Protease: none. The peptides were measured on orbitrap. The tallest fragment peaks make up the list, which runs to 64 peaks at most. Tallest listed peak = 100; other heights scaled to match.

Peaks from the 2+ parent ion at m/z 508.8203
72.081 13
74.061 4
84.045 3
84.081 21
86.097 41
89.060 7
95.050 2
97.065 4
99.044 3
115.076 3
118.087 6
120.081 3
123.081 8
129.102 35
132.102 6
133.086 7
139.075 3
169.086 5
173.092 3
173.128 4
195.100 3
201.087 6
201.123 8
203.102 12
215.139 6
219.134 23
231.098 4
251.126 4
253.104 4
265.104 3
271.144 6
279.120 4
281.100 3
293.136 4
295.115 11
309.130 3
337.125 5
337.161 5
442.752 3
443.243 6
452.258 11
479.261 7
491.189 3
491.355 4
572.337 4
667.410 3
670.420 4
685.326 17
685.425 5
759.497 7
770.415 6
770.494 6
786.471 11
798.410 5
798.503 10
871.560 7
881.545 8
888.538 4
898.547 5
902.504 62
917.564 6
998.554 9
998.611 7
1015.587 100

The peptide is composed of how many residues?
Peptide length = 9 residues.

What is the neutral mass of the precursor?
1015.626 Da, where the mass equals 2 times (m/z − 1.00728).

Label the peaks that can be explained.
118.087 -> y(1) +V; 219.134 -> y(2) +T; 759.497 -> y(7); 888.538 -> y(8) +E; 572.337 -> b(5); 685.425 -> b(6) +L; 798.503 -> b(7) +L; 201.123 -> y(2)-H2O; 667.410 -> b(6)-H2O; 881.545 -> b(8)-H2O; 72.081 -> imm V; 74.061 -> imm T; 84.045 -> imm E-H2O; 84.081 -> imm K-NH3; 86.097 -> imm L/I

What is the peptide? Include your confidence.
#1 KESVKLLTV (95%)

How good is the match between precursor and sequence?
Taking 508.8211 as the calculated m/z, the error equals -1.7 ppm.

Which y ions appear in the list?
y1, y2, y7 and y8.

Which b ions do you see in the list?
b5, b6 and b7.

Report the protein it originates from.
Endomucin (EMCN, Q9ULC0), residues 235 to 243.